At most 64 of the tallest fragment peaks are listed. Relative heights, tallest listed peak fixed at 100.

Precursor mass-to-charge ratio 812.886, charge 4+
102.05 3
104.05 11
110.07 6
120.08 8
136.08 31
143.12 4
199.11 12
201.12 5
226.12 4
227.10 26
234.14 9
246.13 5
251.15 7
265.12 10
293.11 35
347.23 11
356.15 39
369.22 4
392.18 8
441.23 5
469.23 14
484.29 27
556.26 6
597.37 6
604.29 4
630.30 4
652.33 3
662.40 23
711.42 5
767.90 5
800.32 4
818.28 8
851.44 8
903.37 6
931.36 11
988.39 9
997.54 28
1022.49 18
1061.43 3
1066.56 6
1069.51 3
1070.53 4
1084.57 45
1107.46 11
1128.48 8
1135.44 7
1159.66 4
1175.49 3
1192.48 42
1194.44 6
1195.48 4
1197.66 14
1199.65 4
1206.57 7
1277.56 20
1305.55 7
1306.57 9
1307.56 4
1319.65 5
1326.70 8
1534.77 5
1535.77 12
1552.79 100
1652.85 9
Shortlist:
- MGEDM[Oxidation]HTIGFGIYEVPEELSGQTNIHLSK, toss-up
- M[Oxidation]GEDMHTIGFGIYEVPEELSGQTNIHLSK, toss-up
The fragments leave the site open.
Observed mass: 3247.515 Da
Labelled peaks, taking the likeliest candidate: [(234.14, "y2"), (347.23, "y3"), (484.29, "y4"), (597.37, "y5"), (711.42, "y6"), (997.54, "y9"), (1084.57, "y10"), (1197.66, "y11"), (1326.70, "y12"), (1552.79, "y14"), (818.28, "b7"), (931.36, "b8"), (988.39, "b9"), (1135.44, "b10"), (1192.48, "b11"), (1305.55, "b12"), (1066.56, "y10-H2O"), (1534.77, "y14-H2O"), (1535.77, "y14-NH3"), (767.90, "y14-H2O^2+"), (1128.48, "b11-CH4SO"), (903.37, "a8"), (1107.46, "a10"), (1277.56, "a12"), (199.11, "int(PE-CO)"), (201.12, "int(LS)"), (227.10, "int(PE)"), (251.15, "int(IH)"), (265.12, "int(YE-CO)"), (293.11, "int(YE)"), (356.15, "int(PEE)"), (392.18, "int(YEV)"), (469.23, "int(PEEL)"), (556.26, "int(PEELS)"), (102.05, "immonium E"), (104.05, "immonium M"), (110.07, "immonium H"), (120.08, "immonium F"), (136.08, "immonium Y")]

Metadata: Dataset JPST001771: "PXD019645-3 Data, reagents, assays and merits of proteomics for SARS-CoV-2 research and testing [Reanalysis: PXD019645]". Recorded for this sample: material: cells. The protease here was trypsin. Mass spectrometer used: Orbitrap Fusion Lumos.